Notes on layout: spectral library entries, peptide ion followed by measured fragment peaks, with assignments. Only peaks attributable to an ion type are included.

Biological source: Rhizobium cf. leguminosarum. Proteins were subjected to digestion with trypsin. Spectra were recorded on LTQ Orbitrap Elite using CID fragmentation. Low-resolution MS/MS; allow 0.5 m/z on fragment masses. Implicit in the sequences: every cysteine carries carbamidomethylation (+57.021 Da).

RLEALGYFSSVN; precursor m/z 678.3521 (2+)
470.0 10 b4
475.6 7 b8(2+)
536.1 8 y5-NH3
553.1 21 y5
583.2 13 b5
603.1 100 b11-H2O(2+)
669.1 20 precursor-H2O(2+)
773.2 9 y7
803.3 31 b7
804.2 6 b7 M+1
868.3 7 y8-H2O
886.3 5 y8
950.3 20 b8
951.4 5 b8 M+1
957.3 6 y9
1037.4 7 b9
1106.3 14 b10-H2O
1124.4 12 b10
1223.4 16 b11
Match confidence: 99%

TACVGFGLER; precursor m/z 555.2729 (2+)
304.0 9 y2
333.0 12 b3
404.0 6 a4
414.1 5 b4-H2O
417.2 6 y3
432.0 17 b4
469.2 100 y8(2+)
471.2 5 b5-H2O
474.2 21 y4
475.0 5 y4 M+1
489.2 5 b5
546.6 59 precursor-H2O(2+)
618.2 5 b6-H2O
621.3 18 y5
636.2 11 b6
678.3 69 y6
679.3 24 y6 M+1
693.2 5 b7
777.4 38 y7
778.4 10 y7 M+1
937.4 28 y8
938.5 11 y8 M+1
Match confidence: 99%

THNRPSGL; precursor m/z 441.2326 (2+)
220.9 4 b2-H2O
238.9 37 b2
353.0 4 b3
373.1 8 y4
374.0 2 y4 M+1
390.5 40 y7(2+)
432.1 28 precursor-H2O(2+)
509.1 9 b4
510.1 3 b4 M+1
529.2 10 y5
530.3 4 y5 M+1
626.2 3 y6-NH3
643.2 100 y6
644.2 27 y6 M+1
Match confidence: 99%